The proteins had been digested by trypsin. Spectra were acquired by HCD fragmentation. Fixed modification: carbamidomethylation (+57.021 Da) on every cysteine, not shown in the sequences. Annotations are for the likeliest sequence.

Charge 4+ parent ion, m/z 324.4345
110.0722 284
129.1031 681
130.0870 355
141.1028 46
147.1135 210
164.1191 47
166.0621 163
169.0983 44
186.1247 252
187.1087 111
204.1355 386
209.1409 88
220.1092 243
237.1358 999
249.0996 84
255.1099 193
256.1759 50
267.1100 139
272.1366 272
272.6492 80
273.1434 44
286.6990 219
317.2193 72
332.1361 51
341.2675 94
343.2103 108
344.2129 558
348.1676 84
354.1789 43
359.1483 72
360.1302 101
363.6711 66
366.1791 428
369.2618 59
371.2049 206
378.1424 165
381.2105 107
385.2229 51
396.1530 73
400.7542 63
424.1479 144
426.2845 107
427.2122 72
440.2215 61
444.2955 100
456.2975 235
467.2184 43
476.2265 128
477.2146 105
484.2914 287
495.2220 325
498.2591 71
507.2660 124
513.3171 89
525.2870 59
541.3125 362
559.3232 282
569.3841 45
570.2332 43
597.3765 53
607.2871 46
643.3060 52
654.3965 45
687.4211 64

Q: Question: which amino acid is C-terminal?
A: It is lysine (K).

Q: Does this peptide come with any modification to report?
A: Nope.

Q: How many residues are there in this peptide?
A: It contains 11 residues.

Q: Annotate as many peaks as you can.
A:
  147.1135 y1 +K
  204.1355 y2 +G
  317.2193 y3 +I
  286.6990 y5²⁺ +RV
  687.4211 y6 +D
  344.2129 y6²⁺
  400.7542 y7²⁺ +I
  237.1358 b2 +VH
  366.1791 b3 +E
  495.2220 b4 +E
  440.2215 b7²⁺ +IDR
  129.1031 y1-H2O
  130.0870 y1-NH3
  186.1247 y2-H2O
  187.1087 y2-NH3
  348.1676 b3-H2O
  477.2146 b4-H2O
  209.1409 a2
  249.0996 internal-HE-H2O
  256.1759 internal-RV
  267.1100 internal-HE
  272.1366 internal-DR
  369.2618 internal-RVI
  371.2049 internal-DRV
  378.1424 internal-HEE-H2O
  385.2229 internal-IDR
  396.1530 internal-HEE
  426.2845 internal-RVIG
  484.2914 internal-IDRV
  110.0722 imm. H

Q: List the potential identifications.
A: VHEEIDRVIGK, 0.99

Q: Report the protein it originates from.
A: Cytochrome P450 2A13 (CYP2A13, Q16696), residues 327 to 337 (other genes whose proteins hold it: 2).

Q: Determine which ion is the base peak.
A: That peak, m/z 237.1358, is b2: the first 2 residues (VH), charge 1+.

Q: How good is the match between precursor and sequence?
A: The error is +3.7 ppm, given a calculated m/z of 324.4333.